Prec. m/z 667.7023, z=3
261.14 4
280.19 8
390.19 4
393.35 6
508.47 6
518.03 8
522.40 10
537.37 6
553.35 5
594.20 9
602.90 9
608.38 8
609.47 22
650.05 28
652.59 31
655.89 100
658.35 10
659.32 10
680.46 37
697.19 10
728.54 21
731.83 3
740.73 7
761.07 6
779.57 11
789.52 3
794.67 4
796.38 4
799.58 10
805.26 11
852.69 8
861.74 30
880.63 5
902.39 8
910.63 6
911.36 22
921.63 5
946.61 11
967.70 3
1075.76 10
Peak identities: 280.19 -> y2 +VR(+6), 393.35 -> y3 +L, 522.40 -> y4 +E, 609.47 -> y5 +S, 680.46 -> y6 +A, 779.57 -> y7 +V, 880.63 -> y8 +T, 967.70 -> y9 +S, 921.63 -> b8, 518.03 -> b9(2+) +L, 697.19 -> b13(2+), 740.73 -> b14(2+) +S, 805.26 -> b15(2+) +E, 861.74 -> b16(2+) +L, 911.36 -> b17(2+) +V, 602.90 -> b11-H2O(2+), 852.69 -> b16-H2O(2+), 553.35 -> a5, 652.59 -> b12-H2O(2+) or y12-H2O(2+)
Ranked matches:
1) K(+4)MDDSVLQLSTVASELVR(+6) [0.99]
Modified residues: a SILAC label on K1 and a heavy SILAC label on R18; Source protein: Sorting nexin-33 (SNX33, Q8WV41); Location: 387-404; Order taken from the database: K1-Q8

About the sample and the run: Biological source: Homo sapiens. Conditions of this sample: strain: Flp-In T-REx 293; material: cells; time: 3 h induction. Enzymatic digestion was performed using trypsin. Instrument of acquisition: LTQ Orbitrap Elite. MS2 resolution: low (0.5 m/z tolerance).